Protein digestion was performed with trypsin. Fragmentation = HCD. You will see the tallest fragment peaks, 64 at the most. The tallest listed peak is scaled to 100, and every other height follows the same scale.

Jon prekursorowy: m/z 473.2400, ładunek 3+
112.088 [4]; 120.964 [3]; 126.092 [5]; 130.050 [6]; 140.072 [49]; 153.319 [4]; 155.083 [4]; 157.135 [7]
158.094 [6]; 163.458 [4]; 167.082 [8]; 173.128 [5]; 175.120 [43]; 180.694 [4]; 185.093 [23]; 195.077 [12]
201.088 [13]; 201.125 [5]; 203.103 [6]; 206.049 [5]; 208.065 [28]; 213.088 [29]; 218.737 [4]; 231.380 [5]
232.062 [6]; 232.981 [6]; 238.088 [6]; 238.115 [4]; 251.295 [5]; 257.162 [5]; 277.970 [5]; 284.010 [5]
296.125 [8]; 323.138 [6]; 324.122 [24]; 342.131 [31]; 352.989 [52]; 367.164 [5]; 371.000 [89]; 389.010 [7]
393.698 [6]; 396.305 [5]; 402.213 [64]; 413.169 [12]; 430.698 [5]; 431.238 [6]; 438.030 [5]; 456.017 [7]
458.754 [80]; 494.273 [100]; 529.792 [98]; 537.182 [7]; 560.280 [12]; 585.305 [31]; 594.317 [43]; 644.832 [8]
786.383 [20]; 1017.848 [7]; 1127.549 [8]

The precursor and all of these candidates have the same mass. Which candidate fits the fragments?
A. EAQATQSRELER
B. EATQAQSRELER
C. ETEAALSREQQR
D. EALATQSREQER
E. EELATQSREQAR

Select C (ETEAALSREQQR).

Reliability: 0.99
Marked peaks: 494.273 [y8++]; 529.792 [y9++]; 458.754 [y7++]; 402.213 [y6++]; 175.120 [y1]; 594.317 [y10++]; 585.305 [y10-H2O++]; 342.131 [b3-H2O]; 213.088 [b2-H2O]; 786.383 [y6-NH3]; 201.088 [EA internal]; 560.280 [y4]; 413.169 [b4-H2O]; 644.832 [y11++]; 158.094 [y1-NH3]; 203.103 [a2]; 393.698 [y6-NH3++]; 431.238 [y3]; 173.128 [LS-CO internal]; 201.125 [LS internal]; 112.088 [immonium R-NH3]